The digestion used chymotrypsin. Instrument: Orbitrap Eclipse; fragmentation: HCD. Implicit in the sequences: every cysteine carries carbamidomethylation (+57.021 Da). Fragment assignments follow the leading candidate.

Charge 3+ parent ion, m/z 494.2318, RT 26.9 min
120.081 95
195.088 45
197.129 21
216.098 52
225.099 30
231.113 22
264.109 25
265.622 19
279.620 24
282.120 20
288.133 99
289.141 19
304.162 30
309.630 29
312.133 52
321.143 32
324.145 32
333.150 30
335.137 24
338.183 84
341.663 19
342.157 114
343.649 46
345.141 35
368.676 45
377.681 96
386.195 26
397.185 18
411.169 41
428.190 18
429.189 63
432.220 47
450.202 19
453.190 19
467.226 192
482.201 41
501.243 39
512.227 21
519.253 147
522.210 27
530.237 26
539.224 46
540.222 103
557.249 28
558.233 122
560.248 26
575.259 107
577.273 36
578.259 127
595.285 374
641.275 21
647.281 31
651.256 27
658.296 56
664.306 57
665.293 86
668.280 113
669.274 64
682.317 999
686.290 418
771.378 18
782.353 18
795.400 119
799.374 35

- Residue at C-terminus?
  Y (tyrosine).

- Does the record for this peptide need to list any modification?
  Modifications to report: none.

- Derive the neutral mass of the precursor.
  It is 1479.674 Da, since (m/z − 1.00728) × 3 gives that value.

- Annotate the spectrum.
  * 338.183 = y2
* 467.226 = y3
* 595.285 = y4
* 682.317 = y5
* 341.663 = y5²⁺
* 795.400 = y6
* 342.157 = b3
* 429.189 = b4
* 558.233 = b5
* 279.620 = b5²⁺
* 686.290 = b6
* 343.649 = b6²⁺
* 799.374 = b7
* 450.202 = y3-NH3
* 577.273 = y4-H2O
* 578.259 = y4-NH3
* 289.141 = y4-H2O²⁺
* 664.306 = y5-H2O
* 665.293 = y5-NH3
* 333.150 = y5-NH3²⁺
* 324.145 = b3-H2O
* 540.222 = b5-H2O
* 668.280 = b6-H2O
* 335.137 = b6-NH3²⁺
* 782.353 = b7-NH3
* 530.237 = a5
* 658.296 = a6
* 771.378 = a7
* 195.088 = int(GH)
* 216.098 = int(SQ)
* 225.099 = int(HS)
* 264.109 = int(GHS-H2O)
* 282.120 = int(GHS)
* 345.141 = int(SEQ)
* 482.201 = int(HSEQ)
* 501.243 = int(SQER)
* 120.081 = immonium F

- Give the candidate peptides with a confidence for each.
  {"FGHSEQISQERY": "very high"}

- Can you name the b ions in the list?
  b3, b4, b5, b6 and b7.

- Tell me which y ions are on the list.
  y2, y3, y4, y5 and y6.

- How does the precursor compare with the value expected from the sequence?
  Error -0.5 ppm vs. calculated m/z 494.2320.